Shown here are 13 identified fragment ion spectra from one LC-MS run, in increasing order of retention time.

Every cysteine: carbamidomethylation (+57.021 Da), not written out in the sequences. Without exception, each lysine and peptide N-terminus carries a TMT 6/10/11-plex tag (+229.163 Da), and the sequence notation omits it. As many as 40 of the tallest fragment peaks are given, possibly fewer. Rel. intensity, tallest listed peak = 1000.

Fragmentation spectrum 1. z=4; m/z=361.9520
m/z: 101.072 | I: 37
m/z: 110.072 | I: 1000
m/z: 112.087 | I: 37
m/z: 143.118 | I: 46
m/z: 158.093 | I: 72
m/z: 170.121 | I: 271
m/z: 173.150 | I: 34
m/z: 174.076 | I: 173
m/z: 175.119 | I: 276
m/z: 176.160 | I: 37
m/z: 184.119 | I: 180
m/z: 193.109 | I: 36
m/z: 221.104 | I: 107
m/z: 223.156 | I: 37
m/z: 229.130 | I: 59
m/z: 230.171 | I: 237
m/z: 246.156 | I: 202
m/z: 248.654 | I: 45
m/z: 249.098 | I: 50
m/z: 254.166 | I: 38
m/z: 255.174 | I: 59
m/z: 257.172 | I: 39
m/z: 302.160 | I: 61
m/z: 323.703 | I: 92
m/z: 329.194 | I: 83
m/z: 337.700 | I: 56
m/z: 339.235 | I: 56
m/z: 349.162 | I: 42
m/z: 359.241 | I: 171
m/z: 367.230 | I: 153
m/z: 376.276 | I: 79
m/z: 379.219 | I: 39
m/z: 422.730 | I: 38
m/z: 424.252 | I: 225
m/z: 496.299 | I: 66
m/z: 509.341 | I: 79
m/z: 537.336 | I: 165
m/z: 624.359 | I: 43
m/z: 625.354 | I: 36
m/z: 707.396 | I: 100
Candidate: HGIHM(+15.99)QHIAR
How sure: 0.99
Other contenders: none
Precursor mass error: +4.7 ppm; From protein: Low molecular weight phosphotyrosine protein phosphatase (Acp1, Q9D358); Precursor neutral mass: 1443.779 Da; Residues whose order the peaks leave open: none
Peak annotations:
101.072	immonium Q
110.072	immonium H
112.087	immonium R-NH3
158.093	y1-NH3+
175.119	y1+
184.119	b1++
229.130	y2-NH3+
230.171	whole tag
246.156	y2+
248.654	y4++
337.700	b4++
339.235	a1+
359.241	y3+
367.230	b1+
424.252	b2+
496.299	y4+
509.341	a3+
537.336	b3+
624.359	y5+
707.396	y6-CH4SO+

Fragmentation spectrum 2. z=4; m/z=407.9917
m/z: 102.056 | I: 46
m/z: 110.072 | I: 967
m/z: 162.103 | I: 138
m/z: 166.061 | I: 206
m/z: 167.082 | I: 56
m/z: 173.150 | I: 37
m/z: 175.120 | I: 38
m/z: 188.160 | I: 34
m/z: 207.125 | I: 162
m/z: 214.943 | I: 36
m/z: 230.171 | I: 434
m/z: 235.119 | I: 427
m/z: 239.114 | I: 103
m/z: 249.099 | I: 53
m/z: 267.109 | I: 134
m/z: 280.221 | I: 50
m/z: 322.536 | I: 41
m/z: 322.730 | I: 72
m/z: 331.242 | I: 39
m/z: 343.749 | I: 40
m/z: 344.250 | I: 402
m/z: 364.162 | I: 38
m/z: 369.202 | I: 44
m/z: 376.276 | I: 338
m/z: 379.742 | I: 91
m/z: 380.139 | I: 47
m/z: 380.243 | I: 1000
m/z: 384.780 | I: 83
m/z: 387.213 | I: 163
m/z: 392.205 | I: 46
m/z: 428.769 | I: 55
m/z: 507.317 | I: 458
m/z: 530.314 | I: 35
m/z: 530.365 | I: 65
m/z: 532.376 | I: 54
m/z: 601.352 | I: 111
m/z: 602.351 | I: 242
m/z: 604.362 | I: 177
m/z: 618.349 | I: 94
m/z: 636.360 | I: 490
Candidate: KGDPHEMK
How sure: 0.99
Other contenders: none
Precursor mass error: +3.2 ppm; From protein: NADH dehydrogenase [ubiquinone] 1 alpha subcomplex subunit 10, mitochondrial (Ndufa10, Q99LC3); Precursor neutral mass: 1627.938 Da; Residues whose order the peaks leave open: K1-G2
Peak annotations:
102.056	immonium E
110.072	immonium H
207.125	int PH-CO
230.171	whole tag
235.119	int PH
239.114	int HE-CO
249.099	int HE-H2O
267.109	int HE
322.730	b2++
364.162	int PHE
376.276	y1+
380.243	b3++
387.213	y4++
428.769	b4++
507.317	y2+
618.349	y3-H2O+
636.360	y3+

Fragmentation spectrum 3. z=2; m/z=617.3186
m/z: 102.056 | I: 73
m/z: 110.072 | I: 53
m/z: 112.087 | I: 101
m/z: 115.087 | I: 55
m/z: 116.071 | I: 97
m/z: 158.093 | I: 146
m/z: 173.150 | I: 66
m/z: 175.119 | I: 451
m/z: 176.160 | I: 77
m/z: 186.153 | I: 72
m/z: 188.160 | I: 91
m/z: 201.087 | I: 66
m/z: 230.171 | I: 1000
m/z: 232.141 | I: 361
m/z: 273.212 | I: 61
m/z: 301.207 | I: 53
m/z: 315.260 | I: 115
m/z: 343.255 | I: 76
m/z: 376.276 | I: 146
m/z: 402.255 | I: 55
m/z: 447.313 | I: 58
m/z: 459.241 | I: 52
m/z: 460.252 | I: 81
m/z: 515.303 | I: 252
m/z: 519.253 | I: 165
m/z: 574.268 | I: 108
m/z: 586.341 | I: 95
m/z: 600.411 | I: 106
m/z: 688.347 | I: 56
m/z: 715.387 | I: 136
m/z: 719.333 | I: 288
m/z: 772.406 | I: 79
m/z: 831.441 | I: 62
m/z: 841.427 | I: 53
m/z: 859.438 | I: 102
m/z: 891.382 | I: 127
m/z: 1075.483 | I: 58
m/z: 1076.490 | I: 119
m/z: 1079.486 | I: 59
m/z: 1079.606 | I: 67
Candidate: IGDAEGSAER
How sure: 0.99
Other contenders: none
Precursor mass error: +2.2 ppm; From protein: F-box only protein 40 (Fbxo40, P62932); Precursor neutral mass: 1232.623 Da; Residues whose order the peaks leave open: G2-D3, A8-E9
Peak annotations:
102.056	immonium E
112.087	immonium R-NH3
158.093	y1-NH3+
175.119	y1+
230.171	whole tag
315.260	a1+
343.255	b1+
515.303	b3+
519.253	y5+
586.341	b4+
715.387	b5+
719.333	y7+
772.406	b6+
831.441	a7+
841.427	b7-H2O+
859.438	b7+
891.382	y9+

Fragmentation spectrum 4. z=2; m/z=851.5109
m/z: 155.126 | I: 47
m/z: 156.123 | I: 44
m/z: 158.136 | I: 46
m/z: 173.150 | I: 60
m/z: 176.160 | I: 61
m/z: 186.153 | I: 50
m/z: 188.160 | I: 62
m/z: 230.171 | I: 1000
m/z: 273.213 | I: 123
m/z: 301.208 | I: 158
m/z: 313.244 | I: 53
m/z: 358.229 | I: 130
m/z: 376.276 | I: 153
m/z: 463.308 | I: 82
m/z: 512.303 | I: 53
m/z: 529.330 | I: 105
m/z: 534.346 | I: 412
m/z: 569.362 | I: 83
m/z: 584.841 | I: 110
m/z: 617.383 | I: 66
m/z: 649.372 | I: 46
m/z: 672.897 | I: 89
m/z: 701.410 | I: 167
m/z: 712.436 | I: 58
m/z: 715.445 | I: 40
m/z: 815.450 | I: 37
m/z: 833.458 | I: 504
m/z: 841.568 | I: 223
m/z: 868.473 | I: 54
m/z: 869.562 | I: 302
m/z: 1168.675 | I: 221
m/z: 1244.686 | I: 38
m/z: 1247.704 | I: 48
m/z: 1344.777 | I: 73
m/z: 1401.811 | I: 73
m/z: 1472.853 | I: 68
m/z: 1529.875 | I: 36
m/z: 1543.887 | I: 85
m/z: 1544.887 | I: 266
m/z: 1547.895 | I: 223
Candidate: AGPGKPSDASK
How sure: 0.99
Other contenders: none
Precursor mass error: +2.5 ppm; From protein: Titin (Ttn, A2ASS6); Precursor neutral mass: 1701.007 Da; Residues whose order the peaks leave open: P3-G4, P6-S7
Peak annotations:
230.171	whole tag
273.213	a1+
301.208	b1+
358.229	b2+
376.276	y1+
463.308	y2+
512.303	b4+
534.346	y3+
569.362	int GPGK
584.841	b8++
649.372	y4+
672.897	y9++
701.410	y10++
815.450	y6-H2O+
833.458	y6+
841.568	a5+
869.562	b5+
1168.675	b8+
1401.811	y10+

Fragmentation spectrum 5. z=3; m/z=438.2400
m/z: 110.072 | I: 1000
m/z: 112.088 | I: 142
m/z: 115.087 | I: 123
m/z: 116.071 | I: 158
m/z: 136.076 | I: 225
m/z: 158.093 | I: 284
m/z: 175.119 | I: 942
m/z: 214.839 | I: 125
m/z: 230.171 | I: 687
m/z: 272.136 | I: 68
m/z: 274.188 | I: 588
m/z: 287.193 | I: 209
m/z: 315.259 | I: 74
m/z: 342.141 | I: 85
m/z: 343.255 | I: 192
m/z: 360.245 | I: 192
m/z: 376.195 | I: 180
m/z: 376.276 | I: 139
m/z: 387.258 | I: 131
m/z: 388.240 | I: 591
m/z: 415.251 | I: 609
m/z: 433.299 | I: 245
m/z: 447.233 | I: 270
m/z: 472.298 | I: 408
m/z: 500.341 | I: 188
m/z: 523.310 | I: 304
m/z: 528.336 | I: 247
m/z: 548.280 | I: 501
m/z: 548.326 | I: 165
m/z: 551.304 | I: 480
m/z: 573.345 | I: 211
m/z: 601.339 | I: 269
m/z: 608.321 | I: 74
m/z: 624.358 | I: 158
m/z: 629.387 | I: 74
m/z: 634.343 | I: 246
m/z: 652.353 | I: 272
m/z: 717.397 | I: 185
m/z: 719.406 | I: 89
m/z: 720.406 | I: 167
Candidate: GTYTITASNR
How sure: 0.99
Other contenders: none
Precursor mass error: -0.3 ppm; From protein: Titin (Ttn, A2ASS6); Precursor neutral mass: 1311.698 Da; Residues whose order the peaks leave open: S8-N9
Peak annotations:
112.088	immonium R-NH3
136.076	immonium Y
158.093	y1-NH3+
175.119	y1+
230.171	whole tag
272.136	y2-NH3+
287.193	b1+
360.245	a2+
376.195	y3+
388.240	b2+
447.233	y4+
523.310	a3+
548.280	y5+
551.304	b3+
624.358	a4+
634.343	b4-H2O+
652.353	b4+

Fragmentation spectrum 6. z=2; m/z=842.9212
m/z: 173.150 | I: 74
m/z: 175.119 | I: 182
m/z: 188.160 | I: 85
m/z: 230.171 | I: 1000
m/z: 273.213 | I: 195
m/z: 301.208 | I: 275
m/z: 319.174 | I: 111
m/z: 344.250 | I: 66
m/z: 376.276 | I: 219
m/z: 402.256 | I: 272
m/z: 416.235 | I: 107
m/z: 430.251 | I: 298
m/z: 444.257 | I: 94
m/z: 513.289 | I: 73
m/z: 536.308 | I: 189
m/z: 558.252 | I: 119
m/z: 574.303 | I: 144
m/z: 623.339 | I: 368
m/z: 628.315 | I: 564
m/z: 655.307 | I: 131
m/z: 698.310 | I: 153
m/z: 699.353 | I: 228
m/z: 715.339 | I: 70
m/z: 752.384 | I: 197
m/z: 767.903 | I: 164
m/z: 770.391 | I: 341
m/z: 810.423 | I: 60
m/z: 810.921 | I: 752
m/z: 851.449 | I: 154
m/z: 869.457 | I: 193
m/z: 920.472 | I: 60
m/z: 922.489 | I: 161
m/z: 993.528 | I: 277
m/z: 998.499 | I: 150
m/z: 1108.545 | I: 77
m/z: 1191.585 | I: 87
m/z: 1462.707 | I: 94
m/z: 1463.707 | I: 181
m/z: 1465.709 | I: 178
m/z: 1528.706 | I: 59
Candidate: AEM(+15.99)DAAVESCK
How sure: 0.99
Other contenders: none
Precursor mass error: +3.9 ppm; From protein: Methylmalonate-semialdehyde/malonate-semialdehyde dehydrogenase [acylating], mitochondrial (Aldh6a1, Q9EQ20); Precursor neutral mass: 1683.828 Da; Residues whose order the peaks leave open: none
Peak annotations:
230.171	whole tag
273.213	a1+
301.208	b1+
376.276	y1+
402.256	a2+
430.251	b2+
513.289	b3-CH4SO+
536.308	y2+
623.339	y3+
628.315	b4-CH4SO+
699.353	b5-CH4SO+
752.384	y4+
770.391	b6-CH4SO+
810.921	precursor-CH4SO++
851.449	y5+
869.457	b7-CH4SO+
922.489	y6+
993.528	y7+
998.499	b8-CH4SO+
1108.545	y8+
1191.585	y9-CH4SO+

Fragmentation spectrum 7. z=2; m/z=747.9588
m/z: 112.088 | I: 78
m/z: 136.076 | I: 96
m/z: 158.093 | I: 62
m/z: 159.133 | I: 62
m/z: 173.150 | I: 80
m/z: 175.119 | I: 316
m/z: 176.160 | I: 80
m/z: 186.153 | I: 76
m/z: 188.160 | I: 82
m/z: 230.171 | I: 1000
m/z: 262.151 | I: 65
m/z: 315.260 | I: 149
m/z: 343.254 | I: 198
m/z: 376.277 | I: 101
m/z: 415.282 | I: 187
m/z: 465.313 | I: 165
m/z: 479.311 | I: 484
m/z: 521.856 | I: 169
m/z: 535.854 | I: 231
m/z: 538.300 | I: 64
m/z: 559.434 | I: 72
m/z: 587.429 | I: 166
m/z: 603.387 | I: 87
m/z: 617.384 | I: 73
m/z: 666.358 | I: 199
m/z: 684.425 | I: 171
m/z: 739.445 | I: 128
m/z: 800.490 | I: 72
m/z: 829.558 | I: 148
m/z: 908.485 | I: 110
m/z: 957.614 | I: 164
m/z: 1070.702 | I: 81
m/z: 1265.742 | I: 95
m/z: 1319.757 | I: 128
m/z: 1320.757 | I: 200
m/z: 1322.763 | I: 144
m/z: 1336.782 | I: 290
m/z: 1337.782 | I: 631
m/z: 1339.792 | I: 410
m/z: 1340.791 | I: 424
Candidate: KLEQLYSR
How sure: 0.99
Other contenders: none
Precursor mass error: +3.9 ppm; From protein: DCN1-like protein 2 (Dcun1d2, Q8BZJ7); Precursor neutral mass: 1493.903 Da; Residues whose order the peaks leave open: L2-E3
Peak annotations:
112.088	immonium R-NH3
136.076	immonium Y
158.093	y1-NH3+
175.119	y1+
230.171	whole tag
262.151	y2+
479.311	b4++
535.854	b5++
538.300	y4+
559.434	a1+
587.429	b1+
617.384	b6++
666.358	y5+
739.445	precursor-NH3++
829.558	b3+
908.485	y7+
957.614	b4+
1070.702	b5+

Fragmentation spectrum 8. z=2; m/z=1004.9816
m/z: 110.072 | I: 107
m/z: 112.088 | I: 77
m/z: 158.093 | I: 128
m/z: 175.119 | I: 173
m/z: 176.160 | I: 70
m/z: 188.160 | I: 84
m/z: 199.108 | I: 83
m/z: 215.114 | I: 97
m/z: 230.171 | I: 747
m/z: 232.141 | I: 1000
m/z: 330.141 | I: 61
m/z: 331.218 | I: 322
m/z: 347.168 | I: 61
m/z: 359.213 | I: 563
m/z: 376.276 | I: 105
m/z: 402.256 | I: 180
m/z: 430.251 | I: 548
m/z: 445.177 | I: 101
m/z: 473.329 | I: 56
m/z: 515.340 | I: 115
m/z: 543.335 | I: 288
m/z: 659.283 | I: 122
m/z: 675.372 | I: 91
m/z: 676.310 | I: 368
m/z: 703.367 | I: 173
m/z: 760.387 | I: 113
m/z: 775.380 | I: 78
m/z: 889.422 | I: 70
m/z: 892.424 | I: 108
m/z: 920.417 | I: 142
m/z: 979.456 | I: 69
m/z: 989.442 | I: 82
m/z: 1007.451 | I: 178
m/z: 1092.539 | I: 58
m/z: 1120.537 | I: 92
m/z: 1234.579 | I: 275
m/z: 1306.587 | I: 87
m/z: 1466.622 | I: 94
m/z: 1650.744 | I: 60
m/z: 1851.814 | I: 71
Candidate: EALCGCSLNVPTMDGR
How sure: 0.99
Other contenders: none
Precursor mass error: +5.3 ppm; From protein: DnaJ homolog subfamily B member 4 (Dnajb4, Q9D832); Precursor neutral mass: 2007.949 Da; Residues whose order the peaks leave open: P11-M13
Peak annotations:
112.088	immonium R-NH3
158.093	y1-NH3+
175.119	y1+
199.108	int PT
215.114	y2-NH3+
230.171	whole tag
232.141	y2+
330.141	y3-NH3+
331.218	a1+
347.168	y3+
359.213	b1+
402.256	a2+
430.251	b2+
445.177	int PTMD
515.340	a3+
543.335	b3+
659.283	y6-NH3+
675.372	a4+
676.310	y6+
703.367	b4+
760.387	b5+
775.380	y7+
889.422	y8+
892.424	a6+
920.417	b6+
979.456	a7+
989.442	b7-H2O+
1007.451	b7+
1092.539	a8+
1120.537	b8+
1234.579	b9+
1306.587	y12+
1466.622	y13+
1650.744	y15+

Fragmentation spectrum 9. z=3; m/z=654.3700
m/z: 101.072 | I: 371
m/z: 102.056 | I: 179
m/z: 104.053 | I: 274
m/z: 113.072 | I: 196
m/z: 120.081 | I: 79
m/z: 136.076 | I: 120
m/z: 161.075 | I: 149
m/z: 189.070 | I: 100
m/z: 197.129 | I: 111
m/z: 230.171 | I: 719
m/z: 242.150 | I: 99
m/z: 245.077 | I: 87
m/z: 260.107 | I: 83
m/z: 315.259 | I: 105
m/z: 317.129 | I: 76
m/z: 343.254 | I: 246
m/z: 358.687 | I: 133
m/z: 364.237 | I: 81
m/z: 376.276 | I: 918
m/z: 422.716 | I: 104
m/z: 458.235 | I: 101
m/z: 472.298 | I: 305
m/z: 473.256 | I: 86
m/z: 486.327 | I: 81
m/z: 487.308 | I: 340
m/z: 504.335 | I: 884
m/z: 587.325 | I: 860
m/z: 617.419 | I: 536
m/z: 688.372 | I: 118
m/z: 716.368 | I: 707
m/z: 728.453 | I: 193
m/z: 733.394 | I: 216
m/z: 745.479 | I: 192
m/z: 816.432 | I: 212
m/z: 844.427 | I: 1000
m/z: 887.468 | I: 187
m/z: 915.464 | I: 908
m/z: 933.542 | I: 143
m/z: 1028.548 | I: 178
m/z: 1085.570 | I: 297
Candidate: IEDEQALGMQLQK
How sure: 0.99
Other contenders: none
Precursor mass error: +9.0 ppm; Precursor neutral mass: 1960.088 Da; Residues whose order the peaks leave open: none
Peak annotations:
101.072	immonium Q
102.056	immonium E
104.053	immonium M
161.075	int GM-CO
189.070	int GM
230.171	whole tag
242.150	int QL
245.077	int ED
260.107	int MQ
315.259	a1+
317.129	int GMQ
343.254	b1+
376.276	y1+
472.298	b2+
486.327	y2-H2O+
487.308	y2-NH3+
504.335	y2+
587.325	b3+
617.419	y3+
688.372	a4+
716.368	b4+
728.453	y4-NH3+
745.479	y4+
816.432	a5+
844.427	b5+
887.468	a6+
915.464	b6+
933.542	y6+
1028.548	b7+
1085.570	b8+

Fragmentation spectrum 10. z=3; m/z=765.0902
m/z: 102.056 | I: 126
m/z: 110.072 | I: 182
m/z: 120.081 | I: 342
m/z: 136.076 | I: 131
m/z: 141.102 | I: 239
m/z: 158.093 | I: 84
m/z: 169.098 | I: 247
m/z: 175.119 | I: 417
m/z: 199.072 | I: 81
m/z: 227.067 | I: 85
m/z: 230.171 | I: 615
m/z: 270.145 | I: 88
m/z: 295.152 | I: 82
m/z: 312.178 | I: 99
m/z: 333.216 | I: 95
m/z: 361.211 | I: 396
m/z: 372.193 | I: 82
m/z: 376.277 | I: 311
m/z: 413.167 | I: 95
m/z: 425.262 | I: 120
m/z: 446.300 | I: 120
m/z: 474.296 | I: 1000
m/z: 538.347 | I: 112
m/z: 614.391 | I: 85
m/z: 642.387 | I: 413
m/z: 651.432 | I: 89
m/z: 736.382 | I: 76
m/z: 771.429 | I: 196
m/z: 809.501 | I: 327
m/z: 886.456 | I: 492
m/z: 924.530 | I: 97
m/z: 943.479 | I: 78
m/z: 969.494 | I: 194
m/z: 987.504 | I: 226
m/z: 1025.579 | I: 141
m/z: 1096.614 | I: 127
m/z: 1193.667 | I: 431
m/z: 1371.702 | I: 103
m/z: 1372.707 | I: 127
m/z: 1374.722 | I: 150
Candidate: MLPAEDTLPATDSALILHR
How sure: 0.99
Other contenders: none
Precursor mass error: +6.0 ppm; From protein: Alpha-mannosidase 2x (Man2a2, Q8BRK9); Precursor neutral mass: 2292.249 Da; Residues whose order the peaks leave open: P3-A4, S13-A14
Peak annotations:
102.056	immonium E
110.072	immonium H
141.102	int PA-CO
158.093	y1-NH3+
169.098	int PA
175.119	y1+
230.171	whole tag
270.145	int PAT
295.152	y2-NH3+
312.178	y2+
333.216	a1+
361.211	b1+
413.167	int PAED
425.262	y3+
446.300	a2+
474.296	b2+
538.347	y4+
614.391	a4+
642.387	b4+
651.432	y5+
771.429	b5+
809.501	y7+
886.456	b6+
924.530	y8+
969.494	b7-H2O+
987.504	b7+
1025.579	y9+
1096.614	y10+
1193.667	y11+

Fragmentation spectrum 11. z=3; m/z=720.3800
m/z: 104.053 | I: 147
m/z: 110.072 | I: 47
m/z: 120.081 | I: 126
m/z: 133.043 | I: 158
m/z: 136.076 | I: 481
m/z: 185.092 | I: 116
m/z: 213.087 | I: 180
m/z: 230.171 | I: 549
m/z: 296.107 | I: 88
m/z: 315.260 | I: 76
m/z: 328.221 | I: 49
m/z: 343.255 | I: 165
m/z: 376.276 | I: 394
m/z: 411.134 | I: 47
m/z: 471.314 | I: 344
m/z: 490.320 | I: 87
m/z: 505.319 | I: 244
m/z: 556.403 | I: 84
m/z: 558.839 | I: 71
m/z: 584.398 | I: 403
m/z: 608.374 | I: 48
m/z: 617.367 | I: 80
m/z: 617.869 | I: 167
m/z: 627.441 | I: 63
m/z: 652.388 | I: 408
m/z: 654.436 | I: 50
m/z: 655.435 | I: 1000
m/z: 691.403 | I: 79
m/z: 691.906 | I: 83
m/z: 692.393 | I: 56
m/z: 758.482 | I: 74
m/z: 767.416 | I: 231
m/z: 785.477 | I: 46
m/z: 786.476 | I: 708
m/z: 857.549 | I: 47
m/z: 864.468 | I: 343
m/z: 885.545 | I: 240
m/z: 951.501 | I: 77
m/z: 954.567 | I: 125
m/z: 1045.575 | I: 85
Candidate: IQLAMVCYSPDFEK
How sure: 0.90
Other contenders: none
Precursor mass error: -1.2 ppm; From protein: Glutathione S-transferase Mu 2 (Gstm2, P15626); Precursor neutral mass: 2158.118 Da; Residues whose order the peaks leave open: none
Peak annotations:
104.053	immonium M
120.081	immonium F
133.043	immonium C(cam)
136.076	immonium Y
185.092	int SP
213.087	int PD
230.171	whole tag
315.260	a1+
343.255	b1+
376.276	y1+
411.134	int CYS
471.314	b2+
505.319	y2+
556.403	a3+
584.398	b3+
627.441	a4+
652.388	y3+
655.435	b4+
758.482	a5+
767.416	y4+
786.476	b5+
857.549	a6+
864.468	y5+
885.545	b6+
951.501	y6+
1045.575	b7+

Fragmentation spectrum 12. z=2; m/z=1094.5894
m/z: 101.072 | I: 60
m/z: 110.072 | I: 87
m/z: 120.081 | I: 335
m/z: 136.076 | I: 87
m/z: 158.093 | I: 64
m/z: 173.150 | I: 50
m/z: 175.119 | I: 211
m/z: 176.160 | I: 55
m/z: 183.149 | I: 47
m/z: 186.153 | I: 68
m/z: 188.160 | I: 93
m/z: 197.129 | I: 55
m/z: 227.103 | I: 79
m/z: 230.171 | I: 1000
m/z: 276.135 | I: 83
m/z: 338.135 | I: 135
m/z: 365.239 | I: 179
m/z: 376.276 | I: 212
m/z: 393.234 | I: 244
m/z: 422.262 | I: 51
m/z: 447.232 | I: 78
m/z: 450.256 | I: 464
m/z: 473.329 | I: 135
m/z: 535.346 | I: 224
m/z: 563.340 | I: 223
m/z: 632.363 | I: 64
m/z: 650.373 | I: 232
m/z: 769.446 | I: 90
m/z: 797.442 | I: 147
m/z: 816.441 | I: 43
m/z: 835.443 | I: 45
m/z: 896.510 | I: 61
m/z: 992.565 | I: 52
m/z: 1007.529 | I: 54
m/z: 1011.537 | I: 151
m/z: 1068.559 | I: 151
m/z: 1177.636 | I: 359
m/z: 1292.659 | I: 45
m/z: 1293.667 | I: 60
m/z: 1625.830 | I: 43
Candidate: YGISFVDGLATFQISNAR
How sure: 0.99
Other contenders: none
Precursor mass error: +5.3 ppm; From protein: Titin (Ttn, A2ASS6); Precursor neutral mass: 2187.164 Da; Residues whose order the peaks leave open: A10-T11, F12-I14, S15-A17
Peak annotations:
101.072	immonium Q
120.081	immonium F
136.076	immonium Y
158.093	y1-NH3+
175.119	y1+
230.171	whole tag
276.135	int FQ
365.239	a1+
393.234	b1+
422.262	a2+
447.232	y4+
450.256	b2+
535.346	a3+
563.340	b3+
632.363	b4-H2O+
650.373	b4+
769.446	a5+
797.442	b5+
835.443	y7+
896.510	b6+
1007.529	y9+
1011.537	b7+
1068.559	b8+
1177.636	y11+
1292.659	y12+
1293.667	y12+ iso1
1625.830	y15+

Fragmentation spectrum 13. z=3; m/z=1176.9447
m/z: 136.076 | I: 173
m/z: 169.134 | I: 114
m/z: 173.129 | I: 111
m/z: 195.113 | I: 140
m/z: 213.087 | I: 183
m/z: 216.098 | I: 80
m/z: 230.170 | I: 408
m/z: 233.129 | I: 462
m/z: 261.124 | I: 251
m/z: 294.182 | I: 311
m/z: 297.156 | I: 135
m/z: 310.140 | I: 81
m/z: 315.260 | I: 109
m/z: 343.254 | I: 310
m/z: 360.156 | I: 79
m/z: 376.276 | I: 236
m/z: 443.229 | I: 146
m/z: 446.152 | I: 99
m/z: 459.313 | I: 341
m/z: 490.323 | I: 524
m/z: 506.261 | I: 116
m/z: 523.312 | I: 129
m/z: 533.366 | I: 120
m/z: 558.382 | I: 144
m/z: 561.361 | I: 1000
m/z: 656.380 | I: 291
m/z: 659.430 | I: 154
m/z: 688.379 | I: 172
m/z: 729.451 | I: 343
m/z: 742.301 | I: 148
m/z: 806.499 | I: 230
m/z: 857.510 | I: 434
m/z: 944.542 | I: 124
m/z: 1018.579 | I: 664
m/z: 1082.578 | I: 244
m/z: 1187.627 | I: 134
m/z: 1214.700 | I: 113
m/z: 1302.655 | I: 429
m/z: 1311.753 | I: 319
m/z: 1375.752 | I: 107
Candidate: LFAPAQSQDDPYLSIYDPPVPDFTVM(+15.99)K
How sure: 0.90
Other contenders: none
Precursor mass error: +5.2 ppm; From protein: Mannose-6-phosphate isomerase (Mpi, Q924M7); Precursor neutral mass: 3527.812 Da; Residues whose order the peaks leave open: P4-A5, Q8-D9, P11-D17, P18-V20, P21-V25
Peak annotations:
136.076	immonium Y
195.113	int PP
213.087	int DP
216.098	int QS
230.170	whole tag
233.129	int PY-CO
261.124	int PY
294.182	int PPV
297.156	int PAQ
310.140	int DPP
315.260	a1+
343.254	b1+
360.156	int PDF
376.276	y1+
446.152	int SQDD
459.313	y2-CH4SO+
490.323	b2+
506.261	int PPVPD
523.312	y2+
533.366	a3+
558.382	y3-CH4SO+
561.361	b3+
656.380	y10-CH4SO++
659.430	y4-CH4SO+
688.379	y10++
729.451	b5+
806.499	y5-CH4SO+
857.510	b6+
944.542	b7+
1018.579	y7-CH4SO+
1082.578	y7+
1187.627	b9+
1214.700	y9-CH4SO+
1302.655	b10+
1311.753	y10-CH4SO+
1375.752	y10+

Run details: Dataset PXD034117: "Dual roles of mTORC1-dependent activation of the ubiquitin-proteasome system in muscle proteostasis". Material from Mus musculus was analysed. Sample details: material: skeletal muscle. Proteins were proteolysed with trypsin. Tandem mass spectra were obtained on Q Exactive HF.